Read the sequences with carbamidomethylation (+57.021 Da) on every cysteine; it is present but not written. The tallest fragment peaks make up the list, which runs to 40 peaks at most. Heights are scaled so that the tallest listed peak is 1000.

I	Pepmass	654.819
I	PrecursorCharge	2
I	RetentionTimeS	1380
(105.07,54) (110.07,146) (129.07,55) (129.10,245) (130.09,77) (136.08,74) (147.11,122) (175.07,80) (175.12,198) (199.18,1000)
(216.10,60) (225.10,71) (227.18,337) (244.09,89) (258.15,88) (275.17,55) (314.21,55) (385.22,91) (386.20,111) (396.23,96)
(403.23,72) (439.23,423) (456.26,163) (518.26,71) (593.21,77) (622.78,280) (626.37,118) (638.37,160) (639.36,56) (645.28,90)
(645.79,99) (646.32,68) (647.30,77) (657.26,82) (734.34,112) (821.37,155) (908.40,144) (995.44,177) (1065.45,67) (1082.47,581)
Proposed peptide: LLSSSSSEDQQK
Posterior probability: 0.99
Other contenders: none in contention
Mods: none | Formula: C52H89N15O24 | Monoisotopic mass: 1307.6205 Da | Explained intensity: 63% | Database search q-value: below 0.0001 | From protein: AP complex subunit beta (APL2, A0A1D8PJI6) | Location: 563-574 | Organism: Candida albicans | Stretches of unproven order: none
Peak assignments: 129.10 is y1-H2O, 130.09 is y1-NH3, 147.11 is y1, 175.07 is SS internal, 199.18 is a2, 216.10 is DQ-CO internal, 227.18 is b2, 244.09 is DQ internal, 258.15 is y2-NH3, 275.17 is y2, 314.21 is b3, 385.22 is y3-H2O, 386.20 is y3-NH3, 403.23 is y3, 518.26 is y4, 647.30 is y5, 734.34 is y6, 821.37 is y7, 908.40 is y8, 995.44 is y9, 1065.45 is y10-NH3, 1082.47 is y10

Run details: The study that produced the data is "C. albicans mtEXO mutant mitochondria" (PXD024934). The sample is from Candida albicans. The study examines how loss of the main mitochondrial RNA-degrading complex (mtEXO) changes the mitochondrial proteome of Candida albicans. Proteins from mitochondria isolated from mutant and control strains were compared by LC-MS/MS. Conditions of this sample: material: isolated mitochondria; extract: FASP trypsin digest. Proteins were digested with trypsin. Instrument = LTQ Orbitrap Elite; fragmentation = HCD.